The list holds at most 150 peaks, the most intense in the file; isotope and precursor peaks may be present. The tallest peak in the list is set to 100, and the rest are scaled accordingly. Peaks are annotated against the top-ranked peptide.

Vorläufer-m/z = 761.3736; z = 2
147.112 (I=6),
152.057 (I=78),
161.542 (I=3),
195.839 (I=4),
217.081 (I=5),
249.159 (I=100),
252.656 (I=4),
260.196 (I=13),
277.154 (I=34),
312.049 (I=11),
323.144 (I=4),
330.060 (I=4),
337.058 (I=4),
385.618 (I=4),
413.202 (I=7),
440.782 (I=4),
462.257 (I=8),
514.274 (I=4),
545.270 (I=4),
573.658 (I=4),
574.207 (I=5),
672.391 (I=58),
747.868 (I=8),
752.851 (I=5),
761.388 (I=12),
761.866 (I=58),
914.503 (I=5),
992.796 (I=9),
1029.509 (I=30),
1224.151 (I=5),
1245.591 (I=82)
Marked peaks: y1 at 147.112, y2 at 260.196, y4 at 462.257, y6 at 672.391, y9 at 1029.509, y11 at 1245.591, b2 at 277.154, a2 at 249.159, internal SE at 217.081, internal PLSD at 413.202
Interpretation: YLSEDNQPLSDIK
Confidence in the match: firm
Mods: none | Calculated mass: 1520.7359 Da | Mass error: -2.1 ppm | Share of listed intensity explained: 59% | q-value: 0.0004 | Protein: Helicase ATP-binding domain-containing protein (drh-3, Q93413) | Species: Caenorhabditis elegans | Precursor neutral mass: 1520.733 Da

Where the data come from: Species of origin: Caenorhabditis elegans. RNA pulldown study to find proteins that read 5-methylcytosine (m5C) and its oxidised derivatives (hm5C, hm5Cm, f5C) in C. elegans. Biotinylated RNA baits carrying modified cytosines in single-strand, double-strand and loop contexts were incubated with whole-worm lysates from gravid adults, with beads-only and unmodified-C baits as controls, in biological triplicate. Recorded for this sample: material: whole worm lysate, RNA bait pulldown; time: gravid adult; medium: NGM plates with E. coli HB101. Protease: trypsin. Data acquired on Q Exactive. The software merged each recognised isotope cluster into one peak at charge 1.